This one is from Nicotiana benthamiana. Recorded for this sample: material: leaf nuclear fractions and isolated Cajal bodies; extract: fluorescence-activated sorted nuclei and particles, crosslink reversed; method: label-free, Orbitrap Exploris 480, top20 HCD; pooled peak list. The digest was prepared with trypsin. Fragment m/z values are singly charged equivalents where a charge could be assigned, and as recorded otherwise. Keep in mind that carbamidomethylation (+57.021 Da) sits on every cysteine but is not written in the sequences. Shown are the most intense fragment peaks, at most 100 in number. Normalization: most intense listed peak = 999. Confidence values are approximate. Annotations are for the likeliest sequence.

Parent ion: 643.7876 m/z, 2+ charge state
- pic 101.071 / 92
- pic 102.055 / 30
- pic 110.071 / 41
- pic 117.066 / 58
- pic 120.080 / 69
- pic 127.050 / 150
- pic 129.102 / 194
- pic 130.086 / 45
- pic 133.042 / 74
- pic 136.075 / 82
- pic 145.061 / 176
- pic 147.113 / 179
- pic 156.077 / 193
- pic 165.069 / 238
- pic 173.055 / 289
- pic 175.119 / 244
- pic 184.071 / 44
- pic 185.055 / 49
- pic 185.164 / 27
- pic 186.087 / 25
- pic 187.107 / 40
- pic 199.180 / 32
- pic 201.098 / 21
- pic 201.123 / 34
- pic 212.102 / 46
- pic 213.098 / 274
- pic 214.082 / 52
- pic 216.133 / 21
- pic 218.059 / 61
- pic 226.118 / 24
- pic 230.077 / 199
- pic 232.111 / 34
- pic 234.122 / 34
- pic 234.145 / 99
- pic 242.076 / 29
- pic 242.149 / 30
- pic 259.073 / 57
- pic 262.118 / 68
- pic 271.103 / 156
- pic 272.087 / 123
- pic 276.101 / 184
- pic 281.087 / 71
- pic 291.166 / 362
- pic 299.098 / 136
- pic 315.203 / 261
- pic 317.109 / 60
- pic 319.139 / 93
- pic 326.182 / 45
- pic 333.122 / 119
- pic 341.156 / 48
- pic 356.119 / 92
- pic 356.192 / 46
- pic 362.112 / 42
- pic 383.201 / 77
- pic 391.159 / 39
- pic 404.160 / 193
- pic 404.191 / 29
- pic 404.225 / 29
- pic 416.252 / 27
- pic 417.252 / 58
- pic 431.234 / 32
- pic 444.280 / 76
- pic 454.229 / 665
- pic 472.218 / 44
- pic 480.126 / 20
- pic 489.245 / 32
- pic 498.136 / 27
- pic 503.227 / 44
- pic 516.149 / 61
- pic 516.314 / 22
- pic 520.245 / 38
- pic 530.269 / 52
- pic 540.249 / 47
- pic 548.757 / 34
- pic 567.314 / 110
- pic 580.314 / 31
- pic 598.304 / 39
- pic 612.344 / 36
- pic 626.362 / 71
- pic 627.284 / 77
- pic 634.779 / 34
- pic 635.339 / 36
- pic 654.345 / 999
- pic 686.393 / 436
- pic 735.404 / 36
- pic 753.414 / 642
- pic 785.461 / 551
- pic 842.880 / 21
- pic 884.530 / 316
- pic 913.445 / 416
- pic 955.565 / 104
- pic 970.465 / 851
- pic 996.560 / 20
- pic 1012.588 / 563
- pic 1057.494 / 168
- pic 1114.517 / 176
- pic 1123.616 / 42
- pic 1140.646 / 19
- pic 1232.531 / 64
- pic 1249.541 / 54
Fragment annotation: {"129.102": "y1-H2O", "130.086": "y1-NH3", "133.042": "imm C(cam)", "136.075": "imm Y", "145.061": "a2", "147.113": "y1", "173.055": "b2", "187.107": "internal-VS", "201.123": "internal-SI", "216.133": "y2-H2O", "218.059": "internal-GC", "230.077": "b3", "234.145": "y2", "291.166": "y3", "299.098": "b4-H2O", "317.109": "b4", "356.119": "b5-H2O", "362.112": "internal-GSGC", "404.160": "internal-SGCV", "454.229": "y4", "516.149": "b6-H2O", "520.245": "y10-H2O(2+)", "548.757": "y11-H2O(2+)", "567.314": "y5", "634.779": "precursor-H2O(2+)", "654.345": "y6", "735.404": "y7-H2O", "753.414": "y7", "913.445": "y8", "970.465": "y9", "1057.494": "y10", "1114.517": "y11"}
Potential peptides:
1) GDGSGCVSIYGSK (near certain)
PTMs: only the fixed ones
Calculated monoisotopic mass: 1285.5609 Da
Mass error: -0.2 ppm
Intensity explained: 51%
Measured neutral mass: 1285.561 Da
Stretches of unproven order: G1-D2